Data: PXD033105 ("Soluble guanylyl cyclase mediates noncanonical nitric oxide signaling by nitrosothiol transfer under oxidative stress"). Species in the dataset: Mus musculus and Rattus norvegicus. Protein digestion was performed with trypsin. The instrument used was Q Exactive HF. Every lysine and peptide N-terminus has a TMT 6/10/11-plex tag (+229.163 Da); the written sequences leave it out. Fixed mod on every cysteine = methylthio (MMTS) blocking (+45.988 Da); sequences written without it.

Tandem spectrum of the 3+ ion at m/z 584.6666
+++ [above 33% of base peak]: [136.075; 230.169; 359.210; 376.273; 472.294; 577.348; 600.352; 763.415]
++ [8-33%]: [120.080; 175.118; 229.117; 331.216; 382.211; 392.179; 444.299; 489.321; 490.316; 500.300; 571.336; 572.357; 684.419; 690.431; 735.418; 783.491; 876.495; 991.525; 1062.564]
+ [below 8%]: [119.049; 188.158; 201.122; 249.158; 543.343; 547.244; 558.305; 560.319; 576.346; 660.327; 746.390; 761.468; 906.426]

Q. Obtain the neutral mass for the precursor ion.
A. 1750.978 Da, which is the difference m/z − 1.00728 multiplied by 3.

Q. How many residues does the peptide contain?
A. Residues: 11.

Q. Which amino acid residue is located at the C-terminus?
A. K, lysine.

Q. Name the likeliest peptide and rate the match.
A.
  ELQYIDAISNK | 99%

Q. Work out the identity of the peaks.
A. b3 (600.352) | y3 (577.348) | cleaved tag (230.169) | b4 (763.415) | Imm-Y (136.075) | b1 (359.210) | b2 (472.294) | y1 (376.273) | b6 (991.525) | y2 (490.316) | b7 (1062.564) | b5 (876.495) | a1 (331.216) | y4 (690.431) | a3 (572.357) | a2 (444.299) | internal ID (229.117) | a4 (735.418) | internal YID (392.179) | y3-NH3 (560.319) | y5 (761.468) | internal IS (201.122) | b4-NH3 (746.390)
Probably co-isolated: GVNAIVYM(+15.99)IDAADR, charge 3, m/z 584.97; its peaks: y1 (175.118) | b3 (500.300) | y5 (547.244) | b4 (571.336) | y6 (660.327) | b5 (684.419) | b6 (783.491)